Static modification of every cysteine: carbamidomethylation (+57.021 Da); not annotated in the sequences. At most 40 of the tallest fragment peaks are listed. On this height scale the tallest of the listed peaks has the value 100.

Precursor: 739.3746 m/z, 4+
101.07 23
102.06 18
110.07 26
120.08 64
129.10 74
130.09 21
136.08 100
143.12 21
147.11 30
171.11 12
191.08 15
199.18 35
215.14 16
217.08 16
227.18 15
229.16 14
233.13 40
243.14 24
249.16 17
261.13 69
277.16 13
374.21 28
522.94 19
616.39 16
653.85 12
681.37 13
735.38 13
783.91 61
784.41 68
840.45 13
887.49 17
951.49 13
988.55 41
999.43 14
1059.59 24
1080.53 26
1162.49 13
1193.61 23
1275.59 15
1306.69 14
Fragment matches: 147.11 -> y1, 951.49 -> y8, 1080.53 -> y9, 1193.61 -> y10, 1306.69 -> y11, 653.85 -> y11++, 735.38 -> y12++, 783.91 -> y13++, 522.94 -> y13+++, 840.45 -> y14++, 171.11 -> b2, 999.43 -> b9, 1162.49 -> b10, 1275.59 -> b11, 129.10 -> y1-H2O, 130.09 -> y1-NH3, 143.12 -> a2, 199.18 -> LI-CO internal, 215.14 -> LE-CO internal, 227.18 -> LI internal, 233.13 -> PY-CO internal, 243.14 -> LE internal, 249.16 -> YL-CO internal, 261.13 -> PY internal, 277.16 -> YL internal, 374.21 -> IPY internal, 102.06 -> E immonium, 120.08 -> F immonium, 136.08 -> Y immonium, 784.41 -> y13++ iso1
Peptide call: AVKPEEDDN(deam)YLIPYILEAEKEAFEK, probability 0.80; else another sequence or form, probability 0.20
Measured neutral mass: 2953.469 Da

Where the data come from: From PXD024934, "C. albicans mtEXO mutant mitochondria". Sample species: Candida albicans. Sample conditions: material: isolated mitochondria; extract: FASP trypsin digest. The peptides come from proteins digested with trypsin. Run on LTQ Orbitrap Elite, fragmented with HCD.